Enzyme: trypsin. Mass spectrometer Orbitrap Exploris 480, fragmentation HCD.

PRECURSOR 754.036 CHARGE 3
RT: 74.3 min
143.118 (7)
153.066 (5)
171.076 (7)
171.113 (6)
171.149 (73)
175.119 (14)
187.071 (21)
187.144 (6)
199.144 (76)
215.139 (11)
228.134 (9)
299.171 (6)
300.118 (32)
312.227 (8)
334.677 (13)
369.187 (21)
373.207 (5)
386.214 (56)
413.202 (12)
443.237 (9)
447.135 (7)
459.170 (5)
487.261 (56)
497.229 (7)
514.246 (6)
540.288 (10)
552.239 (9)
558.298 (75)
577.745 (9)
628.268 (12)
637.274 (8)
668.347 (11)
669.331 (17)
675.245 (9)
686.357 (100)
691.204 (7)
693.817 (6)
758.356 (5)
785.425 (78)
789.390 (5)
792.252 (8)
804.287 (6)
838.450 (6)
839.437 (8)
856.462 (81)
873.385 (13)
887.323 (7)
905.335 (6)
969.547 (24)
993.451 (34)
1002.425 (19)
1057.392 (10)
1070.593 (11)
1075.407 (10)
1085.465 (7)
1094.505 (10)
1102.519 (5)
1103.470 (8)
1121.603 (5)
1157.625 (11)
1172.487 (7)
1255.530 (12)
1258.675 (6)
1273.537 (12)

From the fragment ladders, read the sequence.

Neutral mass 2259.086 Da (precursor m/z 754.036, 3+).

y ions: C-terminus first, starting mass water plus a proton (19.018):
y1 175.119: +156.101 = R
y3 386.214: +211.095 = perhaps N + P (order unknown)
y4 487.261: +101.047 = T
y5 558.298: +71.037 = A
y6 686.357: +128.059 = Q
y7 785.425: +99.068 = V
y8 856.462: +71.037 = A
y9 969.547: +113.085 = L/I
y10 1070.593: +101.046 = T
y11 1157.625: +87.032 = S
y12 1258.675: +101.050 = T
Interval from the last y ion to the full peptide (MH+): 1001.42 = a stretch of undetermined residues

The b ladder begins at 1.007 (a proton) and is read from the N-terminus:
b2 199.144: +198.137 = tentatively V + V
b3 312.227: +113.083 = L/I
b ion 758.356: +446.129 = a stretch of undetermined residues
b ion 873.385: +115.029 = D
b ion 1002.425: +129.040 = E
b ion 1103.470: +101.045 = T

The steps fix [gap 198.137]L[gap 446.129]DETSTLAVQAT[gap 211.095]R, where a mass stands for residues that they leave open. I and L are not distinguished.

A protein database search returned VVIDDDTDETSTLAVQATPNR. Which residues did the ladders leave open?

VV accounts for the 198.137 gap (calc. 198.137).
DDDT accounts for the 446.129 gap (calc. 446.129).
PN accounts for the 211.095 gap (calc. 211.096).
Peptide mass: 2259.087 Da (calculated).

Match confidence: secure
Peak assignments: 143.118 = int(AV-CO); 171.113 = int(AV); 171.149 = a2; 175.119 = y1; 187.144 = int(TL-CO); 199.144 = b2; 215.139 = int(TL); 228.134 = int(VQ); 299.171 = int(AVQ); 312.227 = b3; 334.677 = y6-H2O(2+); 369.187 = y3-NH3; 373.207 = int(STLA); 386.214 = y3; 447.135 = int(DDDT); 459.170 = int(IDDD); 487.261 = y4; 540.288 = y5-H2O; 558.298 = y5; 668.347 = y6-H2O; 669.331 = y6-NH3; 686.357 = y6; 758.356 = b7; 785.425 = y7; 838.450 = y8-H2O; 839.437 = y8-NH3; 856.462 = y8; 873.385 = b8; 969.547 = y9; 1002.425 = b9; 1070.593 = y10; 1085.465 = b10-H2O; 1103.470 = b10; 1157.625 = y11; 1172.487 = b11-H2O; 1258.675 = y12; 1273.537 = b12-H2O